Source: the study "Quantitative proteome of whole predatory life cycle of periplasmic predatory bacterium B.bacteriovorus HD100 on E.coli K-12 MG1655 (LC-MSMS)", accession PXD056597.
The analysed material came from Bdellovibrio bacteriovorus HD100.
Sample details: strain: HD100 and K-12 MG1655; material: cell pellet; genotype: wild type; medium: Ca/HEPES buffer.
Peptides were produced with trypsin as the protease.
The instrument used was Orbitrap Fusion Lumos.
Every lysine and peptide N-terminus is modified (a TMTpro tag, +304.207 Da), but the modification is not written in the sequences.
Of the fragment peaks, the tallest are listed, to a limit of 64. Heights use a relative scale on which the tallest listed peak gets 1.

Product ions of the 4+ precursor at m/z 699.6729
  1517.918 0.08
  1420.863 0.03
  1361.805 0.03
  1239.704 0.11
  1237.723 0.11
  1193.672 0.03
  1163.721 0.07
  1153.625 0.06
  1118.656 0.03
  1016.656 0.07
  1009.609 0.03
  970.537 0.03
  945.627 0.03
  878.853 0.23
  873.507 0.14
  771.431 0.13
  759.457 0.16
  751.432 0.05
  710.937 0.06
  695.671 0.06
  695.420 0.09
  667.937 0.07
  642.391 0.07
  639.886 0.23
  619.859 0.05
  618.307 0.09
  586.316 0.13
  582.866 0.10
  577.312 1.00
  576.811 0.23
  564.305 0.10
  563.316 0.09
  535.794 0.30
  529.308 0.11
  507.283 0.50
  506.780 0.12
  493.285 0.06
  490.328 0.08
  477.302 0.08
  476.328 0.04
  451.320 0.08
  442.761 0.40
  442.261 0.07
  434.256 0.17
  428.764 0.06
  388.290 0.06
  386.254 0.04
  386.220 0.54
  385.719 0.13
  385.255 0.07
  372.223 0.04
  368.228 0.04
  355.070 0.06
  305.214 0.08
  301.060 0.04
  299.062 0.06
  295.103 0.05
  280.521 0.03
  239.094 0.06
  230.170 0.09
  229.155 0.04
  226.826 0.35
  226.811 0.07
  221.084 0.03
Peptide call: EKLANNPGSIFAQKPIR
Estimated confidence: firm
Mass error: -0.5 ppm; Cleavages seen: 10 of 16; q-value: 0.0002; Protein: Cell shape-determining protein MreB (mreB, Q6MMA0); Protein positions: 63-79; Organism: Bdellovibrio bacteriovorus; Observed mass: 2794.662 Da; Order not fixed by the main ion series: K2-L3, G8-I10, Q13-K14, P15-R17
Marked peaks:
b6^2 639.886
b1 434.256
y11^2 759.457
y13^2 873.507
b5^2 582.866
p-NH3^4 695.420
b3^2 490.328
y11 1517.918
intact tag 305.214
y3 385.255
y6 1016.656
y7 1163.721
p-NH3^4 isotope 695.671
y10^2 710.937
b9-H2O^2 751.432
y3-NH3 368.228
y10 1420.863
y5 945.627